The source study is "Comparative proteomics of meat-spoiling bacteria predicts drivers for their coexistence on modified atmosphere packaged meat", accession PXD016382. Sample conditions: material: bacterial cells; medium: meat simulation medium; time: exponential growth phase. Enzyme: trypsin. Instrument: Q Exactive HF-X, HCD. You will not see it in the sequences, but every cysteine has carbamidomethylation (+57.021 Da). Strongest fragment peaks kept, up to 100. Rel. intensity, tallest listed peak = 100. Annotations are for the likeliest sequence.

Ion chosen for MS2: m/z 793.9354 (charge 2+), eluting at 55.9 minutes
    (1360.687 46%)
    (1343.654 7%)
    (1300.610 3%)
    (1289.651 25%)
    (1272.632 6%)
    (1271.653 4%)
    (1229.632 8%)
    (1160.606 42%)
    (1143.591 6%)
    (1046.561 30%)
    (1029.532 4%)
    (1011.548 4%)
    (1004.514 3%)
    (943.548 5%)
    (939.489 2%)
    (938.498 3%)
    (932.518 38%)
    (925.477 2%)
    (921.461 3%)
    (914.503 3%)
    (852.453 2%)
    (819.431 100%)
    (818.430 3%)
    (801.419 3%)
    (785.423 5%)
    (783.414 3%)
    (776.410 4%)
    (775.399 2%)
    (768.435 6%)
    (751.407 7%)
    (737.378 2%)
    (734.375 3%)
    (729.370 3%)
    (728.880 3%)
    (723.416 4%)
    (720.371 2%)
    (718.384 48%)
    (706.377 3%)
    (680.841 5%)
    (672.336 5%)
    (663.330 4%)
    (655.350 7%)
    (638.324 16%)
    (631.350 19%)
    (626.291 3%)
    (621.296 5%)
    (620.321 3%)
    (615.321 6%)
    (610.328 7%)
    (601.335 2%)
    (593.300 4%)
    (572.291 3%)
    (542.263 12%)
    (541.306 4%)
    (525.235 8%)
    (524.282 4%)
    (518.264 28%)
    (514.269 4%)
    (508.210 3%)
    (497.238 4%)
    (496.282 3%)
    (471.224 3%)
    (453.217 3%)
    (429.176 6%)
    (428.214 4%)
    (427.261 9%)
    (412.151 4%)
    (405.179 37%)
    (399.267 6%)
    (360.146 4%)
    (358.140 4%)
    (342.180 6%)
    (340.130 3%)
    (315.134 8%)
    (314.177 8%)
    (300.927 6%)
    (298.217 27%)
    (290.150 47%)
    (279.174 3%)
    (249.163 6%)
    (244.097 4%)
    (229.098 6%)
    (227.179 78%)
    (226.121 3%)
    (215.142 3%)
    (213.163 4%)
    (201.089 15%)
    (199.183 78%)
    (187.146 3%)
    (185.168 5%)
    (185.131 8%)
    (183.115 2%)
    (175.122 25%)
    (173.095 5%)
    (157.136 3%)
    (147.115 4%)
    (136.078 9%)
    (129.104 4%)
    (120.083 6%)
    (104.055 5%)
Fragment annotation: internal LA-CO at 157.136 | internal AE-CO at 173.095 | y1 at 175.122 | internal LA at 185.131 | internal LT-CO at 187.146 | a2 at 199.183 | internal AE at 201.089 | internal LT at 215.142 | b2 at 227.179 | internal NN at 229.098 | internal EN at 244.097 | y2 at 290.150 | b3 at 298.217 | internal LAE at 314.177 | internal AEN at 315.134 | internal ENN-H2O at 340.130 | internal NNL at 342.180 | internal ENN at 358.140 | a4 at 399.267 | y3 at 405.179 | b4 at 427.261 | internal AENN at 429.176 | internal ENNL at 471.224 | y4 at 518.264 | b5-NH3 at 524.282 | b5 at 541.306 | y10-NH3^2 at 572.291 | y5 at 631.350 | b6-NH3 at 638.324 | b6 at 655.350 | y12-NH3^2 at 672.336 | y12^2 at 680.841 | y6 at 718.384 | y13-NH3^2 at 728.880 | b7-NH3 at 751.407 | b7 at 768.435 | precursor-NH3^2 at 785.423 | y7-H2O at 801.419 | y7 at 819.431 | b8-NH3 at 852.453 | y8-H2O at 914.503 | y8 at 932.518 | b9-H2O at 938.498 | b9-NH3 at 939.489 | y9-NH3 at 1029.532 | y9 at 1046.561 | y10 at 1160.606 | y11-NH3 at 1272.632 | y11 at 1289.651 | y12-NH3 at 1343.654 | y12 at 1360.687
Peptide matches:
- LLAENNLTSLIDDR, probability 99%
Chemical formula: C67H115N19O25
Calculated mass: 1585.8312 Da
Error: +15.8 ppm
Share of listed intensity explained: 81%
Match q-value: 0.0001
From protein: Proline--tRNA ligase (proS, A0A2X0R1A9)
Protein's organism: Brochothrix thermosphacta
Observed mass: 1585.856 Da
Order taken from the database: none